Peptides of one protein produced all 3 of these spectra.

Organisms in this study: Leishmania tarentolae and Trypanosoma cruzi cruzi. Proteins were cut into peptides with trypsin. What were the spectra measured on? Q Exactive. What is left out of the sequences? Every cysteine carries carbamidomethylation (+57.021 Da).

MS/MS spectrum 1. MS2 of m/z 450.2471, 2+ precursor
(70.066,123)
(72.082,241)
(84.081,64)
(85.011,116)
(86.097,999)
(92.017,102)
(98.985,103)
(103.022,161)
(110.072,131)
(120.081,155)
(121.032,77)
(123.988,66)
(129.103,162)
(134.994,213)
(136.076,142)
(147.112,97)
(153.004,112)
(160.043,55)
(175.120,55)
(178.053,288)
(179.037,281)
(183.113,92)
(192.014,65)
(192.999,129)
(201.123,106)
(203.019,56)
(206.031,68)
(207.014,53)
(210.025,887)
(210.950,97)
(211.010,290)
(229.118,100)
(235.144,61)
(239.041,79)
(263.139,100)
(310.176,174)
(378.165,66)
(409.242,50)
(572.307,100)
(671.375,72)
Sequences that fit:
1. LDVYVYK	99%
Peak assignments: {"147.112": "y1", "310.176": "y2", "409.242": "y3", "572.307": "y4", "671.375": "y5", "229.118": "b2", "129.103": "y1-H2O", "201.123": "a2", "378.165": "int. DVY", "72.082": "imm. V", "84.081": "imm. K-NH3", "86.097": "imm. L/I", "136.076": "imm. Y"}

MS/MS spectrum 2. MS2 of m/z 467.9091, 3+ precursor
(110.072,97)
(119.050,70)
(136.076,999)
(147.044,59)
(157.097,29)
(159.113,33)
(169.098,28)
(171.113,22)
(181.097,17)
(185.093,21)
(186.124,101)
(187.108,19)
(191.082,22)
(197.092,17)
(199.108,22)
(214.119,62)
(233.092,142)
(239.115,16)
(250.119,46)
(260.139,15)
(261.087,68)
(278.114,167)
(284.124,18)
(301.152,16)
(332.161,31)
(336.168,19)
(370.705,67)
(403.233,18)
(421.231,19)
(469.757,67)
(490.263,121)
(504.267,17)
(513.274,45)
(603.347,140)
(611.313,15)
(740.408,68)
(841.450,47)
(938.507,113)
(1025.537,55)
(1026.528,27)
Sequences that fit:
1. YNVSPTHLSLRD	99%
Peak assignments: {"403.233": "y3", "490.263": "y4", "603.347": "y5", "740.408": "y6", "370.705": "y6++", "841.450": "y7", "421.231": "y7++", "938.507": "y8", "469.757": "y8++", "1025.537": "y9", "513.274": "y9++", "278.114": "b2", "504.267": "y9-H2O++", "611.313": "y11-NH3++", "261.087": "b2-NH3", "250.119": "a2", "157.097": "int. SP-CO", "159.113": "int. VS-CO", "169.098": "int. VS-H2O", "171.113": "int. PT-CO", "181.097": "int. PT-H2O", "185.093": "int. SP", "186.124": "int. NV-CO", "187.108": "int. VS", "199.108": "int. PT", "214.119": "int. NV", "239.115": "int. TH", "301.152": "int. NVS", "336.168": "int. PTH", "110.072": "imm. H", "136.076": "imm. Y"}

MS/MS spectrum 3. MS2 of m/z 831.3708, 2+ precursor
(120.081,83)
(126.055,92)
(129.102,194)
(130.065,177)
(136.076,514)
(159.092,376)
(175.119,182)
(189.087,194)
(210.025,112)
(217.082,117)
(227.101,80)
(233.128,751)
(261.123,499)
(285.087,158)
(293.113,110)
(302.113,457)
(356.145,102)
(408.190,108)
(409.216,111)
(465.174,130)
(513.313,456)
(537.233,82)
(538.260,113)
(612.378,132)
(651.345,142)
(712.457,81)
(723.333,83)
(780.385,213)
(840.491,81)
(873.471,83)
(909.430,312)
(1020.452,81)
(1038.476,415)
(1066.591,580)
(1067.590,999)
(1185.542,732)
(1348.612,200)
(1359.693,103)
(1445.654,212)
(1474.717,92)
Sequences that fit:
1. SEPYFEEEIEAYR	99%
Peak assignments: {"175.119": "y1", "409.216": "y3", "538.260": "y4", "651.345": "y5", "780.385": "y6", "909.430": "y7", "1038.476": "y8", "1185.542": "y9", "1348.612": "y10", "1445.654": "y11", "723.333": "y11++", "217.082": "b2", "1020.452": "y8-H2O", "189.087": "a2", "408.190": "int. PYF", "537.233": "int. EPYF", "120.081": "imm. F", "136.076": "imm. Y"}
Probable second peptide in the scan: WDYEPEEVVPQLR, 2+, precursor 830.40. Ions: b2 302.113, b3 465.174, y4 513.313, y5 612.378, y7 840.491, y9 1066.591

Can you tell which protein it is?
Uncharacterized protein (LtaPh_1802151, A0A640KF99, Leishmania tarentolae).

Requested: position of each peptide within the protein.
SEPYFEEEIEAYR (83-95), LDVYVYK (100-106), YNVSPTHLSLRD (107-118).

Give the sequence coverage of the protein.
32 out of 118 residues (27%).